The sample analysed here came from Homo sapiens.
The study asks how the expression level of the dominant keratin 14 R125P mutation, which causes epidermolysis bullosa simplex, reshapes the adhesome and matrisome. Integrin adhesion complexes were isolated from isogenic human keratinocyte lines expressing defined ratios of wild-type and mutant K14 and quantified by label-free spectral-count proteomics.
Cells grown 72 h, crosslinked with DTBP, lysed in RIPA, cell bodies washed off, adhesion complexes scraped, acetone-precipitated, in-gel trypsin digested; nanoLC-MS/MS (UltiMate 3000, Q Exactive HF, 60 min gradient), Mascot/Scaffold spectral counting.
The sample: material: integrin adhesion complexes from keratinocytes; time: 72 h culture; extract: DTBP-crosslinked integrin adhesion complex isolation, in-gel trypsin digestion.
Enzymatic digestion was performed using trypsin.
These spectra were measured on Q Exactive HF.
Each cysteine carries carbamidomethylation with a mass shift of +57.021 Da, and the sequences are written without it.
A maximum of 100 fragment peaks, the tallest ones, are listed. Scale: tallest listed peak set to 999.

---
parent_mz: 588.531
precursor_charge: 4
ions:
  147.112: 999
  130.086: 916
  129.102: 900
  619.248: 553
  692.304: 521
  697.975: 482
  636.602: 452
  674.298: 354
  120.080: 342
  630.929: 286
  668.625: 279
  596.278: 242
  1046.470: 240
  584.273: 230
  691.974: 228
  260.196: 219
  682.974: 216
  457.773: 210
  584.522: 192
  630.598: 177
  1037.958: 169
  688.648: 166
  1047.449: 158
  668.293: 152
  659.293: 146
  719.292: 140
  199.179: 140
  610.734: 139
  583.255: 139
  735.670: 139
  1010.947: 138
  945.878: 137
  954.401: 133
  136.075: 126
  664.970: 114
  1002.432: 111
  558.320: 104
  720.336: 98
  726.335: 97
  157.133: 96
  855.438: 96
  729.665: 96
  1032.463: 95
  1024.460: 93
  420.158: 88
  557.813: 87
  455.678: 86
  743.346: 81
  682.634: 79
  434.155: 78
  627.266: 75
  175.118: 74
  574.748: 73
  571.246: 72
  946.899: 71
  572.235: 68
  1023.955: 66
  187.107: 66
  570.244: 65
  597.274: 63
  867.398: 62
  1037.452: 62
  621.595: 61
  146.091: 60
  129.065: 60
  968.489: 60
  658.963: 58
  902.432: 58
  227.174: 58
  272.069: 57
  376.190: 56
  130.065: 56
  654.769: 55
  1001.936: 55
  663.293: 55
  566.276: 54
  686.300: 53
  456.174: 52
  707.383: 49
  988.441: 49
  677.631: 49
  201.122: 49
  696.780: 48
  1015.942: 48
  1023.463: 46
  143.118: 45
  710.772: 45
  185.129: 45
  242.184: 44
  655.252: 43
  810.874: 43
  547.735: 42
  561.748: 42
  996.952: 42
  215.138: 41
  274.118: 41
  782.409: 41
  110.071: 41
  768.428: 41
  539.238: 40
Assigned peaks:
m/z 147.11: y(1)
m/z 260.20: y(2)
m/z 457.77: y(8) 2+
m/z 557.81: y(10) 2+
m/z 954.40: b(17) 2+
m/z 1010.95: b(18) 2+
m/z 1046.47: b(19) 2+
m/z 129.10: y(1)-H2O
m/z 130.09: y(1)-NH3
m/z 242.18: y(2)-H2O
m/z 272.07: b(2)-NH3
m/z 945.88: b(17)-NH3 2+
m/z 1001.94: b(18)-H2O 2+
m/z 1002.43: b(18)-NH3 2+
m/z 1037.45: b(19)-H2O 2+
m/z 584.27: p-NH3 4+
m/z 584.52: p-NH3 4+ isotope
Candidate peptides:
- QCANLQNAIADAEQRGELALK with a calcium ion in place of two protons (+37.947 Da) (unlocalised) [low, 40%]
Neutral mass: 2350.095 Da